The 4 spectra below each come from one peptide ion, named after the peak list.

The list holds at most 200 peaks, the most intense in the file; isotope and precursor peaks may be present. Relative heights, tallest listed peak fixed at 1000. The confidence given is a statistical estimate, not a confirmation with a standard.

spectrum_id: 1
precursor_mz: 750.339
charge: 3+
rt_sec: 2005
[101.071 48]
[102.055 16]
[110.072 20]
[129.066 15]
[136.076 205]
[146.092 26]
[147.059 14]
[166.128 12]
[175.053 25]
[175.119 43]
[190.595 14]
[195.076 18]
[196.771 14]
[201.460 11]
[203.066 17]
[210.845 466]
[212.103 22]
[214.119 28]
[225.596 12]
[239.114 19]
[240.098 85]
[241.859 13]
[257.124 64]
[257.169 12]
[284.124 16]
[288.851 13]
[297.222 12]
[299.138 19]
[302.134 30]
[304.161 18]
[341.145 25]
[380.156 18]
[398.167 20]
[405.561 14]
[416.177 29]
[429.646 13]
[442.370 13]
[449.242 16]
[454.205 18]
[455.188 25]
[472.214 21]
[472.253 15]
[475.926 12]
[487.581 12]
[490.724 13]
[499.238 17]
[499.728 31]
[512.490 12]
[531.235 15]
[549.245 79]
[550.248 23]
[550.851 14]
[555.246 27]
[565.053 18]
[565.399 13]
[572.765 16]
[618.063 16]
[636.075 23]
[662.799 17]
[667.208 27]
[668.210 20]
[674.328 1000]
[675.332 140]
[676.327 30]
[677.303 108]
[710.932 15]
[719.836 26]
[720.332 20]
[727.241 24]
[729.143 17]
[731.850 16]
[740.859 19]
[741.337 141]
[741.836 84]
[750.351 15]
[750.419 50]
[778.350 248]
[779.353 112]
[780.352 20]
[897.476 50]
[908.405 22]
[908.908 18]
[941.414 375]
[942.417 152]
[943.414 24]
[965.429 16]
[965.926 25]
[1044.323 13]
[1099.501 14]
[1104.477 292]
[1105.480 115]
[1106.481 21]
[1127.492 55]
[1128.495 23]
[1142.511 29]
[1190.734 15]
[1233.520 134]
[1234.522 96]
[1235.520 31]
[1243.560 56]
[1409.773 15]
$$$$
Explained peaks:
175.119,y1
304.161,y2
549.245,y4
677.303,y5
778.350,y6
941.414,y7
1104.477,y8
1233.520,y9
572.765,b10^2+
531.235,y4-H2O
499.238,b9-H2O^2+
499.728,b9-NH3^2+
1127.492,b10-NH3
284.124,internal SDV-H2O
302.134,internal SDV
416.177,internal SDVN
101.071,immonium Q
102.055,immonium E
136.076,immonium Y
550.248,y4 isotope
779.353,y6 isotope
780.352,y6 2nd isotope
942.417,y7 isotope
943.414,y7 2nd isotope
1105.480,y8 isotope
1106.481,y8 2nd isotope
1128.495,b10-NH3 isotope
1234.522,y9 isotope
1235.520,y9 2nd isotope
Proposed peptide: DMPKSDVNKEYYTQNMER at M+1
Est. probability: 85%
Alternative assignments: nothing close
Formula: C94H146N26O34S2
Cleavages seen: 8 of 17
Protein: Pre-mRNA-splicing factor RBM22 (RBM22, Q9NW64)
Location: 106-123
Protein's organism: Homo sapiens
Residues whose order the peaks leave open: D1-K9, N15-M16

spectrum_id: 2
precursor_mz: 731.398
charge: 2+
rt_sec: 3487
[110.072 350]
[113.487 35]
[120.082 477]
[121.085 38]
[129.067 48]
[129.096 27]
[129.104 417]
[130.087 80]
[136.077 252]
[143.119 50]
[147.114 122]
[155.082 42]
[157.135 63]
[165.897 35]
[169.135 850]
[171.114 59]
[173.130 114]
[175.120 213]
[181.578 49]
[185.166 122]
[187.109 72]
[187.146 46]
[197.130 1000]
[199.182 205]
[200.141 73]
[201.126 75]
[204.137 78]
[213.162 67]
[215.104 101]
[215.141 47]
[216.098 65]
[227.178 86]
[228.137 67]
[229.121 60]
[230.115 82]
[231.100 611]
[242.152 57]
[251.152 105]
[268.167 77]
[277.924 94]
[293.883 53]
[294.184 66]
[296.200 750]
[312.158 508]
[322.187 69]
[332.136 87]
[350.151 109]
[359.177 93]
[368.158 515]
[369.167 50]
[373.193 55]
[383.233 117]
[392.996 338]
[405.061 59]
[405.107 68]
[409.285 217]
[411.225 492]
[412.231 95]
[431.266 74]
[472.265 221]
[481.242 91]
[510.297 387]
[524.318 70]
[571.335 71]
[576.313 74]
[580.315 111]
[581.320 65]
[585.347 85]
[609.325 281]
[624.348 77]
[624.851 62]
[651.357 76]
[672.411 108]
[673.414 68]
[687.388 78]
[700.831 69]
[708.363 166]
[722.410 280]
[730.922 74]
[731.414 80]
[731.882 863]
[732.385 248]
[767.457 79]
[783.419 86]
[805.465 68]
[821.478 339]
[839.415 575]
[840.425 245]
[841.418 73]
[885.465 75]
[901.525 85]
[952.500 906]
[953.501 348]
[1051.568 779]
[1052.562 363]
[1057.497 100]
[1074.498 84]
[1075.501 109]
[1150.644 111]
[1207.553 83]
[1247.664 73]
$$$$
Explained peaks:
231.100,y2
368.158,y3
481.242,y4
580.315,y5
839.415,y7
952.500,y8
1051.568,y9
1150.644,y10
624.348,y11^2+
215.104,b2
312.158,b3
411.225,b4
510.297,b5
350.151,y3-H2O
187.109,a2
383.233,a4
296.200,internal PVV
359.177,internal MQV
373.193,internal IMQ
409.285,internal PVVI
472.265,internal VIMQ
110.072,immonium H
412.231,b4 isotope
581.320,y5 isotope
624.851,y11^2+ isotope
840.425,y7 isotope
953.501,y8 isotope
1052.562,y9 isotope
Proposed peptide: VDPVVIMQVIHPD
Est. probability: 99%
Alternative assignments: nothing close
Formula: C66H108N16O19S
Cleavages seen: 9 of 12
Protein: NAD-capped RNA hydrolase NUDT12 (NUDT12, Q9BQG2)
Location: 321-333
Protein's organism: Homo sapiens
Residues whose order the peaks leave open: V1-D2, M7-Q8, P12-D13

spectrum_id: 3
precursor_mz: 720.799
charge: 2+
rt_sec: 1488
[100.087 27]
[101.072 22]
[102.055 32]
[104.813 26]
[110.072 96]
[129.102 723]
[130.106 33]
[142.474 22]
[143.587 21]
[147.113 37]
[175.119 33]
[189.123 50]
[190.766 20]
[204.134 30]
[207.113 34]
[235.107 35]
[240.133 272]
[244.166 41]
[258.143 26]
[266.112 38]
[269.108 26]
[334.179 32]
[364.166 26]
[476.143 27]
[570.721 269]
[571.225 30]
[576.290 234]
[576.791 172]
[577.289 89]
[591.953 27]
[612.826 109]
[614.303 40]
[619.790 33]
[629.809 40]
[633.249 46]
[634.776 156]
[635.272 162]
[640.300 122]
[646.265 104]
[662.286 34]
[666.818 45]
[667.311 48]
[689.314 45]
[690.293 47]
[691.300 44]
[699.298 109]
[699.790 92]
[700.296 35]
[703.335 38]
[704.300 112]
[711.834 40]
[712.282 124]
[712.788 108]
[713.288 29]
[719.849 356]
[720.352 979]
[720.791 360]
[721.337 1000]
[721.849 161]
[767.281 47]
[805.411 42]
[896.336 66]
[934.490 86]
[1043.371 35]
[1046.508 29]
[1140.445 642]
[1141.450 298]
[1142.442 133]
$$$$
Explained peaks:
147.113,y1
204.134,y2
364.166,y3
767.281,y6
896.336,y7
1043.371,y8
1140.445,y9
570.721,y9^2+
634.776,y10^2+
129.102,y1-H2O
712.282,parent-NH3^2+
102.055,immonium E
130.106,y1-H2O isotope
571.225,y9^2+ isotope
635.272,y10^2+ isotope
712.788,parent-NH3^2+ isotope
713.288,parent-NH3^2+ 2nd isotope
1141.450,y9 isotope
Proposed peptide: [+43.0058]-EKPFEC[+57.0215]NEC[+57.0215]GK
Est. probability: 99%
Alternative assignments: nothing close
Formula: C58H89N17O22S2
Cleavages seen: 8 of 10
Residues whose order the peaks leave open: C6-E8

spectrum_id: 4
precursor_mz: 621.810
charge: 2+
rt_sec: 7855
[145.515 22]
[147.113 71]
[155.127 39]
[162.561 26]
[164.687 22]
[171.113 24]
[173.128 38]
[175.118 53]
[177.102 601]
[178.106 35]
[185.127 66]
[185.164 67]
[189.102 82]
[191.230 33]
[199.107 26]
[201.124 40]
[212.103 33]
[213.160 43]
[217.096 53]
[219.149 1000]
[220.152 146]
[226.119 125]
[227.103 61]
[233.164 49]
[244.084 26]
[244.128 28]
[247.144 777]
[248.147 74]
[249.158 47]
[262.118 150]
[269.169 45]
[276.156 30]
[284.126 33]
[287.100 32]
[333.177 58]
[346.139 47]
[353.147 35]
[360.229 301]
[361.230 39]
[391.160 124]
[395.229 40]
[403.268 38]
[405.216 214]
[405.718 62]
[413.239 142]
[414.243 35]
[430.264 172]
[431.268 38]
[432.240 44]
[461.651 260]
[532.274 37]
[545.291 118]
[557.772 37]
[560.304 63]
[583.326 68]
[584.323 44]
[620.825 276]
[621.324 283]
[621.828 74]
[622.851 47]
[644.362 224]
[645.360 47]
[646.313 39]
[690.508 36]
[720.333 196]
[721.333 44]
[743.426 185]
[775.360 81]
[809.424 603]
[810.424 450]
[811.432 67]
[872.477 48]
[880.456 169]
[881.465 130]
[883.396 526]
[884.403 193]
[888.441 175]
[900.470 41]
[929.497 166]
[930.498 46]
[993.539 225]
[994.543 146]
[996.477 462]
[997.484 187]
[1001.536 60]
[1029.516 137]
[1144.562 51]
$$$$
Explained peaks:
147.113,y1
276.156,y2
333.177,y3
432.240,y4
560.304,y5
720.333,y6
883.396,y7
996.477,y8
247.144,b2
360.229,b3
219.149,a2
220.152,a2 isotope
248.147,b2 isotope
361.230,b3 isotope
721.333,y6 isotope
884.403,y7 isotope
997.484,y8 isotope
Proposed peptide: VFIYC[+57.0215]QVGEK
Est. probability: 99%
Alternative assignments: nothing close
Formula: C57H87N13O16S
Cleavages seen: 8 of 9
Protein: Thioredoxin domain-containing protein 17 (TXNDC17, Q9BRA2)
Location: 65-74
Protein's organism: Homo sapiens
Residues whose order the peaks leave open: V1-F2

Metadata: Sample species: Homo sapiens. Fragmentation: HCD.